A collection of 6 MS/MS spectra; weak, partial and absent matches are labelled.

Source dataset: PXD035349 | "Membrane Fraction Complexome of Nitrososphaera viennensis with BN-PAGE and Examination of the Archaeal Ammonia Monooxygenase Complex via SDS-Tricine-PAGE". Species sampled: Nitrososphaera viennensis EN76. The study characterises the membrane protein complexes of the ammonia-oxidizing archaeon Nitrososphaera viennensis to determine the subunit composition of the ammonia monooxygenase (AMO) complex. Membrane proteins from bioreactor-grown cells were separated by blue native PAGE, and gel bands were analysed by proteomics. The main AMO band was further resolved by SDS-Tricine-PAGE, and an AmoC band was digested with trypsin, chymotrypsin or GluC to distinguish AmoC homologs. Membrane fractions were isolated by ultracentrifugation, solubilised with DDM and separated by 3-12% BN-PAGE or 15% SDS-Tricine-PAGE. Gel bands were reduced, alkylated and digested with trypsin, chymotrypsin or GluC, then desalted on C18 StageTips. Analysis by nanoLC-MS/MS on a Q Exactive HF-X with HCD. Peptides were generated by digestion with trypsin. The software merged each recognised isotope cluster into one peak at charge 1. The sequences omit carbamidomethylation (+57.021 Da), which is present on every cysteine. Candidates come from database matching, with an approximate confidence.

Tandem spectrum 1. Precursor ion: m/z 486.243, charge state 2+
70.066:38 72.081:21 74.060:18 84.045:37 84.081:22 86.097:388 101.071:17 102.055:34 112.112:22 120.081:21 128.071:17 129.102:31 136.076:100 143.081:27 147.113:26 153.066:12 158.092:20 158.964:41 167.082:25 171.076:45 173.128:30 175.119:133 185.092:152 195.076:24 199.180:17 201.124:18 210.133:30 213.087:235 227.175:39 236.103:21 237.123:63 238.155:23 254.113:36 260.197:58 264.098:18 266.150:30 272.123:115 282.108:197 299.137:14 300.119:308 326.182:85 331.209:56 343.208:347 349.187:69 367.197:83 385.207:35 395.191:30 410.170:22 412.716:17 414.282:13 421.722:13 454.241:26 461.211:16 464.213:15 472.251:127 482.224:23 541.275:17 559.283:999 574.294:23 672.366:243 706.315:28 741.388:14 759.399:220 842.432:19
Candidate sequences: unassigned

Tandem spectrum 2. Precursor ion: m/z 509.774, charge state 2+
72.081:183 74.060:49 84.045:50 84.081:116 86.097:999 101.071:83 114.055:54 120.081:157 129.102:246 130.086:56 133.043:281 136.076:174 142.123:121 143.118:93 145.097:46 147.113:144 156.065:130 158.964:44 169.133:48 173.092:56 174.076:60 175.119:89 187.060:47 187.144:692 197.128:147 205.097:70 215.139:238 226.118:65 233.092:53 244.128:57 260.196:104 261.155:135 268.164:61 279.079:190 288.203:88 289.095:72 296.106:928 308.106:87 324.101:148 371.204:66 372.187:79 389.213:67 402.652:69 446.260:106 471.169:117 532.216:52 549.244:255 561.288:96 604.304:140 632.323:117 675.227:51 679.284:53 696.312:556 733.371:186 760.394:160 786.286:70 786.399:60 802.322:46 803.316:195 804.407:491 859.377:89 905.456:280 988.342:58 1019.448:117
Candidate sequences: {"ITATADGELK": "99%"}
Chemical formula: C43H75N11O17 | Calculated mass: 1017.5342 Da | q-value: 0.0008 | Order not shown by the fragments: G7-E8
Annotation: 147.113 y1 +K, 260.196 y2 +L, 446.260 y4 +GE, 561.288 y5 +D, 632.323 y6 +A, 733.371 y7 +T, 804.407 y8 +A, 905.456 y9 +T, 215.139 b2 +IT, 129.102 y1-H2O, 130.086 y1-NH3, 786.399 y8-H2O, 197.128 b2-H2O, 268.164 b3-H2O, 187.144 a2, 226.118 int(ATA-H2O), 244.128 int(ATA), 74.060 Imm-T, 84.045 Imm-E-H2O, 84.081 Imm-K-NH3, 86.097 Imm-L/I

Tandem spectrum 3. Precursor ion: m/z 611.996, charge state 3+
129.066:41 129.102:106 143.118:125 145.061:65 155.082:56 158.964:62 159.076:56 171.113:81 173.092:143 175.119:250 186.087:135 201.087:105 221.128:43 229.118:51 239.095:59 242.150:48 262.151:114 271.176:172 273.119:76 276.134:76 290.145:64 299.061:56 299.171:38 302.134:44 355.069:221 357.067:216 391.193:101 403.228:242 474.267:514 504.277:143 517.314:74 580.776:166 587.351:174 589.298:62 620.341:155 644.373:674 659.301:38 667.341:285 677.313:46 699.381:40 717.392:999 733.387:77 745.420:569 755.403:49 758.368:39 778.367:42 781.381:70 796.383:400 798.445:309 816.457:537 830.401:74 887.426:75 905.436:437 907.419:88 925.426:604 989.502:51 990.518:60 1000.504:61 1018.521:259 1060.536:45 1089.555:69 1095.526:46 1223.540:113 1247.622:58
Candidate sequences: {"KFQLSEN(deam)GIATGLAIDR": "98%"}
Chemical formula: C80H132N22O27 | Calculated mass: 1832.9632 Da | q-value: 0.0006 | Order not shown by the fragments: K1-L4, S5-E6, N7-G8
Annotation: 175.119 y1 +R, 290.145 y2 +D, 403.228 y3 +I, 474.267 y4 +A, 587.351 y5 +L, 644.373 y6 +G, 745.420 y7 +T, 816.457 y8 +A, 517.314 b4, 733.387 b6 +SE, 905.436 b8 +N(deam)G, 1018.521 b9 +I, 1089.555 b10 +A, 1247.622 b12 +TG, 273.119 y2-NH3, 798.445 y8-H2O, 830.401 b7-H2O, 887.426 b8-H2O, 1000.504 b9-H2O, 990.518 a9, 143.118 int(GI-CO), 155.082 int(AT-H2O), 159.076 int(TG), 171.113 int(GI), 173.092 int(AT), 229.118 int(ID), 242.150 int(QL), 276.134 int(FQ)

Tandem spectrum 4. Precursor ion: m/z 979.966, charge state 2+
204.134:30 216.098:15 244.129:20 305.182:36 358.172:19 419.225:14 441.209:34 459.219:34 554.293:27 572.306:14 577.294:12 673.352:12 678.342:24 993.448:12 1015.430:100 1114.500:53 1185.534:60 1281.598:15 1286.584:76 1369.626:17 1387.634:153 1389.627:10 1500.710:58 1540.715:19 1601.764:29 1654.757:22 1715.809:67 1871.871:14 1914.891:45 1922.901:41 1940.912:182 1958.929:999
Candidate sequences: {"SGVNTLTTAVGEETGTNTGK + a sodium ion in place of a proton (+21.982 Da) (site open)": "90%"}
Annotation: 204.134 y2 +GK, 305.182 y3 +T, 419.225 y4 +N, 577.294 y6 +GT, 678.342 y7 +T, 1015.430 y10 +GEE(na), 1114.500 y11 +V, 1185.534 y12 +A, 1286.584 y13 +T, 1387.634 y14 +T, 1500.710 y15 +L, 1601.764 y16 +T, 1715.809 y17 +N, 244.129 b3 +SGV, 358.172 b4 +N, 459.219 b5 +T, 572.306 b6 +L, 673.352 b7 +T, 1281.598 b13, 1540.715 b16 +TGT, 1654.757 b17 +N, 1369.626 y14-H2O, 441.209 b5-H2O, 554.293 b6-H2O, 1958.929 p, 216.098 int(NT)

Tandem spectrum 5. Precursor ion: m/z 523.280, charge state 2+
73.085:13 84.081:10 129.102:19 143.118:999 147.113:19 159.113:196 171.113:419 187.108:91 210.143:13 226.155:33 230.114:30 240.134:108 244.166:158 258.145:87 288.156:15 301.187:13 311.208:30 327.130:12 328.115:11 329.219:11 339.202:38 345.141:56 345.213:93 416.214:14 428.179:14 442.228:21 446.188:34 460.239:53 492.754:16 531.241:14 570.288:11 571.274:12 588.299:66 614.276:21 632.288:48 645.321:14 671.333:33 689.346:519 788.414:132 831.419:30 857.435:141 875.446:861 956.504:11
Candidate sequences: {"AVSVTQDTPK": "99%"}
Chemical formula: C44H76N12O17 | Calculated mass: 1044.5451 Da | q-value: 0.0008 | Order not shown by the fragments: A1-V2
Annotation: 147.113 y1 +K, 244.166 y2 +P, 345.213 y3 +T, 460.239 y4 +D, 588.299 y5 +Q, 689.346 y6 +T, 788.414 y7 +V, 875.446 y8 +S, 171.113 b2 +AV, 258.145 b3 +S, 129.102 y1-H2O, 226.155 y2-H2O, 442.228 y4-H2O, 570.288 y5-H2O, 571.274 y5-NH3, 671.333 y6-H2O, 857.435 y8-H2O, 956.504 y9-H2O, 240.134 b3-H2O, 339.202 b4-H2O, 143.118 a2, 159.113 int(VS-CO), 187.108 int(VS), 230.114 int(TQ), 288.156 int(SVT), 327.130 int(TQD-H2O), 345.141 int(TQD), 416.214 int(SVTQ), 446.188 int(TQDT), 84.081 Imm-K-NH3

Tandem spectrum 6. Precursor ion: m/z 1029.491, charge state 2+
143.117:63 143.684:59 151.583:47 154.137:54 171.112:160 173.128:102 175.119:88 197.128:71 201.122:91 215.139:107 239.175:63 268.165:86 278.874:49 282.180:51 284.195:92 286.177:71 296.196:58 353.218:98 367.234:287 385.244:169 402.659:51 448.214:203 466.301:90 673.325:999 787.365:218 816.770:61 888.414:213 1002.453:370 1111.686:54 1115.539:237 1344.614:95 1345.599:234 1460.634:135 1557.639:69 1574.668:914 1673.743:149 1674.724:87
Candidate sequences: {"VAITVNDN(deam)DLNTNPQGTDR": "95%"}
Chemical formula: C83H136N26O35 | Calculated mass: 2056.9661 Da | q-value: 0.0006 | Order not shown by the fragments: V1-A2, N8-D9, P14-Q15, G16-D18
Annotation: 175.119 y1 +R, 448.214 y4 +GTD, 673.325 y6 +PQ, 787.365 y7 +N, 888.414 y8 +T, 1002.453 y9 +N, 1115.539 y10 +L, 1345.599 y12 +N(deam)D, 1460.634 y13 +D, 1574.668 y14 +N, 1673.743 y15 +V, 171.112 b2 +VA, 284.195 b3 +I, 385.244 b4 +T, 1557.639 y14-NH3, 367.234 b4-H2O, 466.301 b5-H2O, 143.117 a2, 173.128 int(TV-CO), 197.128 int(IT-H2O), 201.122 int(TV), 215.139 int(IT), 268.165 int(AIT-H2O), 286.177 int(AIT)